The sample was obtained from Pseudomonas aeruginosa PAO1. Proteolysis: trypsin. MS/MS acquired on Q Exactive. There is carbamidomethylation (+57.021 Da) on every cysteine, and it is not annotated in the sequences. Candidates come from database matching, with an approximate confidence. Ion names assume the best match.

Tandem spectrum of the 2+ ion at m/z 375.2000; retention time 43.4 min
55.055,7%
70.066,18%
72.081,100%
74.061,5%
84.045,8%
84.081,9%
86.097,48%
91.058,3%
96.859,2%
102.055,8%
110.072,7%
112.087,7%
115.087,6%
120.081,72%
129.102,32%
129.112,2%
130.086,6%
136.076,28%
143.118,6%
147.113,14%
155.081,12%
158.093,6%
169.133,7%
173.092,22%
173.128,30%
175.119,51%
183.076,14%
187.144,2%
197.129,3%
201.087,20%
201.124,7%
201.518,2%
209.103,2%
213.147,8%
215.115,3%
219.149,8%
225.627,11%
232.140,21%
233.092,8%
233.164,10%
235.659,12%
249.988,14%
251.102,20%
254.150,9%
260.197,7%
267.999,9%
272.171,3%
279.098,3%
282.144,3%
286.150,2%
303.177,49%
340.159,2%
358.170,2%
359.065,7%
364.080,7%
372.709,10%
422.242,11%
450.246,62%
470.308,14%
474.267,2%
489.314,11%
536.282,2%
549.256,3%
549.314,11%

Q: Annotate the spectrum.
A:
m/z 72.081: imm V
m/z 84.045: imm E-18
m/z 102.055: a1
m/z 112.087: imm R-17
m/z 120.081: imm F
m/z 129.112: imm R
m/z 158.093: y1-17
m/z 173.092: a2
m/z 175.119: y1
m/z 183.076: b2-18
m/z 201.087: b2
m/z 215.115: y2-17
m/z 225.627: y4^2
m/z 232.140: y2
m/z 282.144: b3-18
m/z 286.150: y3-17
m/z 303.177: y3
m/z 450.246: y4
m/z 549.314: y5

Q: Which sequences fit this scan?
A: EAVFAGR
Est. probability: 99%

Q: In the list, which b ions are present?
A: b2.

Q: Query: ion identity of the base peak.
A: At m/z 72.081: imm V, corresponding to the immonium ion of valine.